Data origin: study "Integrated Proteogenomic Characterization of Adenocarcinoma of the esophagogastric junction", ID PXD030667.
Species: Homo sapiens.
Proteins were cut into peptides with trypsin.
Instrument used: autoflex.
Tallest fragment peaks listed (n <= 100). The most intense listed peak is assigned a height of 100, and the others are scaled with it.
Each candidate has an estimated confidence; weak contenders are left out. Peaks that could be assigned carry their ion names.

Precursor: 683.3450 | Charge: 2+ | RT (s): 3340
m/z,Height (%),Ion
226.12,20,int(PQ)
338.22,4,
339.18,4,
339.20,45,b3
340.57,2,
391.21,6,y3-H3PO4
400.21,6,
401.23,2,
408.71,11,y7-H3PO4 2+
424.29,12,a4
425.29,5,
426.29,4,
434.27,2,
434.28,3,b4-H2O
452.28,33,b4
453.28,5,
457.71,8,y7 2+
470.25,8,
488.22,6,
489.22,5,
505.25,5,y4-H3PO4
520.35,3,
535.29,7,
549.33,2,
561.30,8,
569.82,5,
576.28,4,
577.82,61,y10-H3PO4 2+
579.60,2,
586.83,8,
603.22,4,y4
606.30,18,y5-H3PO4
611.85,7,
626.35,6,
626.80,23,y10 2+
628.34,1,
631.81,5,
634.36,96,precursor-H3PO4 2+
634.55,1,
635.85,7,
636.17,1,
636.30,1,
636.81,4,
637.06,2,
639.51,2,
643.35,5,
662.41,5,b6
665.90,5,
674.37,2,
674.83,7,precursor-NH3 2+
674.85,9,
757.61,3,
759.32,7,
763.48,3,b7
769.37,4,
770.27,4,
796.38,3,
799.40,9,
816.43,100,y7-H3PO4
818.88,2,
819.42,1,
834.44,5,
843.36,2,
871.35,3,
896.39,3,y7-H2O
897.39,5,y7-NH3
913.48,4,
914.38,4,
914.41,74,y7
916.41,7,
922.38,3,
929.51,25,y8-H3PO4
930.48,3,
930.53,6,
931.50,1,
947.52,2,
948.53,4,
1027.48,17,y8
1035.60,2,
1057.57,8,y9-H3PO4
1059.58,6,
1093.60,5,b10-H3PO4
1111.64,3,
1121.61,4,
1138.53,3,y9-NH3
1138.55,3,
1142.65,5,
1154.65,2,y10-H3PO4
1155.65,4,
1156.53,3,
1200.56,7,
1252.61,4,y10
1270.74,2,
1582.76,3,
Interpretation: LPQLPITNFS(ph)R - near certain, 99%
Mods: phosphorylation on S10
Calculated monoisotopic mass: 1364.6854 Da
Cleavages seen: 5 of 10
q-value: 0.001
Protein match: Filamin-A (FLNA, P21333)
Residues: 180-190
Neutral mass: 1364.675 Da